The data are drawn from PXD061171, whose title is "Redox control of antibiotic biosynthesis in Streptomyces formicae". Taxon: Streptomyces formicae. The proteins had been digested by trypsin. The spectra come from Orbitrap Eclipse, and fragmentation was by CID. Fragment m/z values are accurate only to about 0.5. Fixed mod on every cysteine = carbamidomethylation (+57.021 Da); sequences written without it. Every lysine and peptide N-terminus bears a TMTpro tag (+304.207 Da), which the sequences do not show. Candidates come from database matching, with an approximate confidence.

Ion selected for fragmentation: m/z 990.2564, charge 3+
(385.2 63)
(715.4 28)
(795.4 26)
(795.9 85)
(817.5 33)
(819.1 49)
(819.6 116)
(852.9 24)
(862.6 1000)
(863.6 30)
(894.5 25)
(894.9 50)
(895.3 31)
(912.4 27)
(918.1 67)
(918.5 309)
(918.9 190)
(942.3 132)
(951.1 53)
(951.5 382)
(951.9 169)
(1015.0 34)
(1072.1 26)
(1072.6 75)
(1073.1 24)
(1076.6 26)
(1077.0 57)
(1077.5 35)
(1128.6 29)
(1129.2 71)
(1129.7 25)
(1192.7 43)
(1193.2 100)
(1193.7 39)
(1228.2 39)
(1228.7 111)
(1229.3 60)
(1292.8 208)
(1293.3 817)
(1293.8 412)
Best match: KKPEGIYSVIDLQAEPAVV
Match probability: 85%
Molecular formula: C118[13C]21H229N25[15N]6O38
Theoretical neutral mass: 2967.7466 Da
Precursor mass error: +0.2 ppm
Matched intensity: 59%
Cleavages seen: 7 of 18
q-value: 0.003
Source protein: Small ribosomal subunit protein bS6 (rpsF, A0ABY3WY54)
Residues: 54-72
Taxon: Streptomyces formicae
Observed mass: 2967.747 Da
Stretches of unproven order: K1-D11, P16-A17
What each peak is: {"385.2": "y4", "795.9": "b13^3", "819.6": "b14^3", "862.6": "b15^3", "918.5": "b17^3", "951.5": "b18^3", "1072.1": "b11^2", "1128.6": "b12^2", "1193.2": "b13^2", "1228.7": "b14^2", "1293.3": "b15^2"}